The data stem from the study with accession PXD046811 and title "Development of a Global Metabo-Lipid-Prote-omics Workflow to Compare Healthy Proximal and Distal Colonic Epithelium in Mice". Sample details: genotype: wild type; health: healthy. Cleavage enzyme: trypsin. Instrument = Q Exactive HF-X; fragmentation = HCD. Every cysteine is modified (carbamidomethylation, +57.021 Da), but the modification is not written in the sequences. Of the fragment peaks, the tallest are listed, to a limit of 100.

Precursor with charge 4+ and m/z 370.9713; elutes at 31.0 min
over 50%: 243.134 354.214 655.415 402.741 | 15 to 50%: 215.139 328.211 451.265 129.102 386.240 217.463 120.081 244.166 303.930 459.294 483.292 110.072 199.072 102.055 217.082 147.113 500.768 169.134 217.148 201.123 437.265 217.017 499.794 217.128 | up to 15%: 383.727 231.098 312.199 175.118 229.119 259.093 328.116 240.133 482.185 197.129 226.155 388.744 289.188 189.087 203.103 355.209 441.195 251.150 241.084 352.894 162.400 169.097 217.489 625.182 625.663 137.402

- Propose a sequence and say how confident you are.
  RPEKPVPPPPPAAK
Assignment confidence: 99%

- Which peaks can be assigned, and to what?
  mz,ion
147.113,y1
289.188,y3
386.240,y4
483.292,y5
437.265,y9++
354.214,b6++
402.741,b7++
451.265,b8++
499.794,b9++
129.102,y1-H2O
201.123,y2-NH3
355.209,a3
240.133,PAA internal
102.055,immonium E